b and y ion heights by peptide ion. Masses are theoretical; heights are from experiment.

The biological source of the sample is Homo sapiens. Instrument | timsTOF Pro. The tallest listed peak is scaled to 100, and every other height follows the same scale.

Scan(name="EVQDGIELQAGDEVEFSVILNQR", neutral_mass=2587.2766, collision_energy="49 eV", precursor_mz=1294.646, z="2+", mz=[1576.797, 1505.759, 1384.623, 1140.553, 1105.600, 1083.532, 1012.495, 976.557, 884.436, 829.489, 771.352, 742.457, 643.389, 642.309, 530.305, 529.225, 417.220], ab=[31, 31, 54, 41, 60, 21, 44, 25, 40, 31, 44, 28, 64, 48, 82, 57, 100], assignment=["y14", "y13", "b13", "b11", "y9", "b10", "b9", "y8", "b8", "y7", "b7", "y6", "y5", "b6", "y4", "b5", "y3"])

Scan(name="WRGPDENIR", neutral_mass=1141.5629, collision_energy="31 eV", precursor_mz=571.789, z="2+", mz=[968.458, 855.374, 800.390, 743.368, 741.331, 612.289, 531.289, 402.246, 343.188], ab=[40, 19, 100, 40, 88, 81, 88, 100, 90], assignment=["b8", "b7", "y7", "y6", "b6", "b5", "y4", "y3", "b2"])

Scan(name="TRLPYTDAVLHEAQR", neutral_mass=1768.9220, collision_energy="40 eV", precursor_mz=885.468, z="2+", mz=[1130.620, 1038.533, 923.506, 847.431, 631.356, 374.215, 371.240, 258.156], ab=[31, 27, 22, 29, 53, 23, 100, 68], assignment=["b10", "y9", "y8", "b7", "b5", "y3", "b3", "b2"])

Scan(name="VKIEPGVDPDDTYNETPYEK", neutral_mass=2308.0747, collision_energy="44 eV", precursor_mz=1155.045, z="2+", mz=[1259.543, 1165.573, 1144.516, 838.467, 766.362, 723.440, 637.319, 624.372, 567.350, 536.271, 470.297, 439.219, 341.255], ab=[15, 34, 29, 31, 16, 32, 41, 15, 76, 59, 57, 100, 53], assignment=["y10", "b11", "y9", "b8", "y6", "b7", "y5", "b6", "b5", "y4", "b4", "y3", "b3"])

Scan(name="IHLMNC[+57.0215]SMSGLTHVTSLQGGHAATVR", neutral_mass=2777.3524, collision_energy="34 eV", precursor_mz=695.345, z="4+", mz=[1131.474, 1034.492, 896.477, 896.470, 852.961, 791.370, 768.411, 767.908, 711.390, 609.318, 517.309, 495.275, 448.738, 446.272, 384.709, 364.234, 251.150], ab=[17, 43, 19, 51, 57, 83, 65, 100, 32, 94, 84, 98, 62, 63, 73, 76, 86], assignment=["b10", "b19++", "y18++", "y9", "y17++", "b14++", "y8", "y15++", "y7", "b5", "y5", "b4", "y9++", "y4", "y8++", "b3", "b2"])

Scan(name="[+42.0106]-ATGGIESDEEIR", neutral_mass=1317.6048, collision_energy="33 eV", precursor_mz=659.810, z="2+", mz=[1104.517, 1047.495, 990.474, 661.315, 571.272, 442.230, 329.146, 272.124], ab=[20, 52, 31, 76, 47, 21, 59, 100], assignment=["y10", "y9", "y8", "y5", "b6", "b5", "b4", "b3"])

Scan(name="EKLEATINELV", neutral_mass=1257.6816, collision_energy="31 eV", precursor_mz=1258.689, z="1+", mz=[1141.610, 1028.526, 899.483, 759.425, 672.356, 371.229], ab=[17, 17, 94, 50, 35, 100], assignment=["b10", "b9", "b8", "y7", "b6", "b3"])

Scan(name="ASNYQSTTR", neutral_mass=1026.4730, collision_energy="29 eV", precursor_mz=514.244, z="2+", mz=[956.443, 869.411, 853.369, 755.368, 592.305, 464.246, 436.183, 377.214, 276.167, 273.119], ab=[24, 49, 23, 63, 67, 100, 27, 47, 90, 29], assignment=["y8", "y7", "b8", "y6", "y5", "y4", "b4", "y3", "y2", "b3"])